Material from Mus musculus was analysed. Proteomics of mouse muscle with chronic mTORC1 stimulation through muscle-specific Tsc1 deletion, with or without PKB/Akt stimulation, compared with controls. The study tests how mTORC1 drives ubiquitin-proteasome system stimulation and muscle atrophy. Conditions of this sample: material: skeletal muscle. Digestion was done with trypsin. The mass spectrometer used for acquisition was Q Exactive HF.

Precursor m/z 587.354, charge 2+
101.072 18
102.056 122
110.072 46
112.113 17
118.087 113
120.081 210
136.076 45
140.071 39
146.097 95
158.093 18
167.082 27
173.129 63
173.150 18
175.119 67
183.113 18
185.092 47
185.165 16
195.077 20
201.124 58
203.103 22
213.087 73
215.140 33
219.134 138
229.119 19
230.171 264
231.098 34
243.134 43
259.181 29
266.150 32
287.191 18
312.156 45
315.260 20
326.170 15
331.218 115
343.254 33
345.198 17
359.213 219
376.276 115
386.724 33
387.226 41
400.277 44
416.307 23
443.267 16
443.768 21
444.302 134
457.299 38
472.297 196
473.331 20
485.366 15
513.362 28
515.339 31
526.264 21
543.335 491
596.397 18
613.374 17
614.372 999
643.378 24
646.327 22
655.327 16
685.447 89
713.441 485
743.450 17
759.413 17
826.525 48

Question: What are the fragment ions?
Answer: 102.056 -> Imm-E, 118.087 -> y(1), 201.124 -> y(2)-H2O, 203.103 -> internal ET-CO, 213.087 -> internal ET-H2O, 215.140 -> internal IE-CO, 219.134 -> y(2), 230.171 -> cleaved tag, 231.098 -> internal ET, 243.134 -> internal IE, 331.218 -> a(1), 359.213 -> b(1), 444.302 -> a(2), 472.297 -> b(2), 515.339 -> a(3), 543.335 -> b(3), 614.372 -> b(4), 685.447 -> a(5), 713.441 -> b(5), 826.525 -> b(6)

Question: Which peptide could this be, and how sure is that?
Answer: [+229.1629]-EIAAVIETV
ID confidence: very high
Other contenders: none close

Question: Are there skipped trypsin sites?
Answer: None present.